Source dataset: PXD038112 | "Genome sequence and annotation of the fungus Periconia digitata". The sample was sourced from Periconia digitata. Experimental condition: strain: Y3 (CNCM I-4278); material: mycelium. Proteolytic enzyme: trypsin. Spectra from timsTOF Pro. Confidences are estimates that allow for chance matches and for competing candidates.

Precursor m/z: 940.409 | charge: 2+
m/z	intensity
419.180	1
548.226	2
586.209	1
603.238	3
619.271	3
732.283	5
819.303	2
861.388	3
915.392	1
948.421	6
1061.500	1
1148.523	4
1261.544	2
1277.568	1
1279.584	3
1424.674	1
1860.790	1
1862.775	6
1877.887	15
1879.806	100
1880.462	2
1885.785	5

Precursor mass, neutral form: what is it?
1878.803 Da, from (m/z − 1.00728) × 2.

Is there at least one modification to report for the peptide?
No reportable modification.

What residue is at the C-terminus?
Arginine, symbol R.

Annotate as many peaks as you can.
- 419.180: y3
- 548.226: y4
- 619.271: y5
- 861.388: y7
- 948.421: y8
- 1061.500: y9
- 1148.523: y10
- 1277.568: y11
- 1424.674: y12
- 603.238: b5
- 732.283: b6
- 819.303: b7
- 1261.544: b11
- 586.209: b5-NH3
- 1879.806: prec

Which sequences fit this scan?
DPENFESLSELAEDER [99%]